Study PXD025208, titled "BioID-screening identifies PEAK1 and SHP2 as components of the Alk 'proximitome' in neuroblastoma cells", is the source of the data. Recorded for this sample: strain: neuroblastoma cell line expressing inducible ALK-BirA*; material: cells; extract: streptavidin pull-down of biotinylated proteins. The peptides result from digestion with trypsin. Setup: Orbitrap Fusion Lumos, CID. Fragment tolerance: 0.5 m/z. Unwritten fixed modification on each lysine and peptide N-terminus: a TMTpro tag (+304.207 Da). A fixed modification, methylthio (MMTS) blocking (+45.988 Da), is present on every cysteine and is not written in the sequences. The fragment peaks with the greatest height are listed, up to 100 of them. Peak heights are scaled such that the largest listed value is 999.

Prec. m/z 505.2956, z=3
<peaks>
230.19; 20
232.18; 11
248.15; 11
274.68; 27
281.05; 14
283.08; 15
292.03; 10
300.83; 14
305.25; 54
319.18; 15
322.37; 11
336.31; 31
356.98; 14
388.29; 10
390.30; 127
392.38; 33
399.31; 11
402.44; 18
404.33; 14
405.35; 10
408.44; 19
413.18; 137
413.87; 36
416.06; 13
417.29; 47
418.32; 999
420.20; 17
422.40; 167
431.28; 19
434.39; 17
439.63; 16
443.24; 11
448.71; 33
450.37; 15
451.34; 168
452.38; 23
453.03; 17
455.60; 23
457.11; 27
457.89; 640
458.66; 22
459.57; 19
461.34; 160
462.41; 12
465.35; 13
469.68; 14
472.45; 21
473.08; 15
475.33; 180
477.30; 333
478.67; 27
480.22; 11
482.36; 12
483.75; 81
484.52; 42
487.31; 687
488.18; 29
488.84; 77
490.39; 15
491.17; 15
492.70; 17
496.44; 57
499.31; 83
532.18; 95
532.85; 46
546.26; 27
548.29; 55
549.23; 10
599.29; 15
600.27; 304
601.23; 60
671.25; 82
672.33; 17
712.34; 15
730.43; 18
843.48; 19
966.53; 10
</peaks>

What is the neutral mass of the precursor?
First m/z − 1.00728, then × 3: 1512.865 Da.

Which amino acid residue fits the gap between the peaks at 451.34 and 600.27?
That is a gap of 148.93, so it matches cysteine (C) with methylthio (MMTS) blocking (residue mass 149.00).

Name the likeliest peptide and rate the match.
#1 QLPSLACK (secure, 98%)

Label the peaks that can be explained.
m/z 451.34: y1
m/z 600.27: y2
m/z 671.25: y3
m/z 336.31: y3^2+
m/z 546.26: b2
m/z 422.40: b5^2+
m/z 457.89: b6^2+
m/z 413.18: b5-H2O^2+
m/z 448.71: b6-H2O^2+
m/z 532.18: b7^2+ or y7-H2O^2+
m/z 499.31: precursor-H2O^3+
m/z 452.38: y1 isotope
m/z 601.23: y2 isotope
m/z 672.33: y3 isotope

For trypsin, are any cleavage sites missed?
Zero missed sites.

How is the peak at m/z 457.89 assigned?
Peak at m/z 457.89, assigned b6^2+: the first 6 residues (QLPSLA), charge 2+.

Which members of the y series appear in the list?
y1, y2 and y3.